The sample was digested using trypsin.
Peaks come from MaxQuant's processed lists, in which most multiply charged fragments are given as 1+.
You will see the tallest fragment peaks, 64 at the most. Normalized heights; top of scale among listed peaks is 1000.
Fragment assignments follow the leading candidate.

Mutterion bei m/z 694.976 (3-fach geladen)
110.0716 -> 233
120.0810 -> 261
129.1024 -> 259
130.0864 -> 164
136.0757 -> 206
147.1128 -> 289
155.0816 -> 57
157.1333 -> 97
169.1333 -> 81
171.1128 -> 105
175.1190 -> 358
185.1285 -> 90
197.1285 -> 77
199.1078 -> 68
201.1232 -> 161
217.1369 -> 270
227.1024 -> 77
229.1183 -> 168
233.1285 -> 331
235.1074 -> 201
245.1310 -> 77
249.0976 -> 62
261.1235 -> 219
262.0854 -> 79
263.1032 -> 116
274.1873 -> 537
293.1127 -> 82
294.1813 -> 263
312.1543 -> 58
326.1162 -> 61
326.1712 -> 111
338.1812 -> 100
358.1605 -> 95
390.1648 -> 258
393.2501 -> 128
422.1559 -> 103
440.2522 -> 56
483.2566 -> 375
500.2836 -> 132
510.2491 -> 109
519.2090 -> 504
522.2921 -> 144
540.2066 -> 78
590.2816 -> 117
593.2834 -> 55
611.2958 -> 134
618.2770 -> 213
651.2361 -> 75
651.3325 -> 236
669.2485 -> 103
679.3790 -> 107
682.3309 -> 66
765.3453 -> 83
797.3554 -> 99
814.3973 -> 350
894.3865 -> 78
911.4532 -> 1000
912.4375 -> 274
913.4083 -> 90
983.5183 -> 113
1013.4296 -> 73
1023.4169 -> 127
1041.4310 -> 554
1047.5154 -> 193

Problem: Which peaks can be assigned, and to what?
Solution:
y1 +K	147.1128
y2 +F	294.1813
y3 +V	393.2501
y3(2+)	197.1285
y4 +E	522.2921
y5 +E	651.3325
y5(2+)	326.1712
y6 +Y	814.3973
y7 +P	911.4532
b2 +MI	245.1310
b4 +QH	510.2491
b5 +T	611.2958
b6 +A	682.3309
b7 +D	797.3554
b9 +DE	1041.4310
y1-H2O	129.1024
y1-NH3	130.0864
b5-H2O	593.2834
b9-H2O	1023.4169
a2	217.1369
a9	1013.4296
internal EV-CO	201.1232
internal EV	229.1183
internal PY-CO	233.1285
internal PY	261.1235
internal YE	293.1127
internal EEV	358.1605
internal PYE	390.1648
internal YEE	422.1559
internal PYEE	519.2090
internal PYEEV	618.2770
internal PYEEVF	765.3453
imm(H)	110.0716
imm(F)	120.0810
imm(Y)	136.0757

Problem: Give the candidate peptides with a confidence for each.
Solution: MIQHTADDEMPYEEVFK 99%